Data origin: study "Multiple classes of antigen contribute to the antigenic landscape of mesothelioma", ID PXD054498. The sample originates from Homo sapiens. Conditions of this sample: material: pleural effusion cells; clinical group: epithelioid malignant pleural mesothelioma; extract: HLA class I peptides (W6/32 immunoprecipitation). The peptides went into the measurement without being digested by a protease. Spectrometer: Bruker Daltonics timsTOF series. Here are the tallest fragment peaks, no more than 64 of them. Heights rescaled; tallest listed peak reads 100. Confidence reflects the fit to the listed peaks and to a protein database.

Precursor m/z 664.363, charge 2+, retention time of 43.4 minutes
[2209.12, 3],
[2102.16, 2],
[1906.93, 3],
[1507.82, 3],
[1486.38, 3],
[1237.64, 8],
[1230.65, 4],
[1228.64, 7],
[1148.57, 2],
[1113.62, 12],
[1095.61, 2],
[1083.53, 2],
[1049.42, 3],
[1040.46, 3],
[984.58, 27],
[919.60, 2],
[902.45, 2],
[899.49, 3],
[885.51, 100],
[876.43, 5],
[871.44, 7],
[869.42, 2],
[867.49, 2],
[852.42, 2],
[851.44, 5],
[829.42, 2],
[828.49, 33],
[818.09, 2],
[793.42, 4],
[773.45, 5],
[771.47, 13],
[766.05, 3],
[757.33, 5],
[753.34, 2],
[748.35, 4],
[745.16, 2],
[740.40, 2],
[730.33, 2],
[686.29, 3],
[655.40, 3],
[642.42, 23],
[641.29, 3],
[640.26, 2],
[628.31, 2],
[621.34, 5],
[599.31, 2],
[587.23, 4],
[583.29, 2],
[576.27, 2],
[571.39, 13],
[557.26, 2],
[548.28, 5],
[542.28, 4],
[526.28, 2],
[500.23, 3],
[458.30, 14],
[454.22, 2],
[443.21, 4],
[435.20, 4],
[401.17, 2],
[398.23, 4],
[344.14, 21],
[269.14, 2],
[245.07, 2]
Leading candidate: VDEVGGEALGRLL (0.99)
Molecular formula: C57H98N16O20
Cleavages seen: 10 of 12
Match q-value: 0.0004
Assigned peaks: 458.30 is y4; 571.39 is y5; 642.42 is y6; 771.47 is y7; 828.49 is y8; 885.51 is y9; 984.58 is y10; 1113.62 is y11; 1228.64 is y12; 344.14 is b3; 443.21 is b4; 500.23 is b5; 557.26 is b6; 686.29 is b7; 757.33 is b8; 1083.53 is b11; 542.28 is b11²⁺; 867.49 is y9-H2O; 1095.61 is y11-H2O; 852.42 is b9-H2O; 401.17 is DEVG internal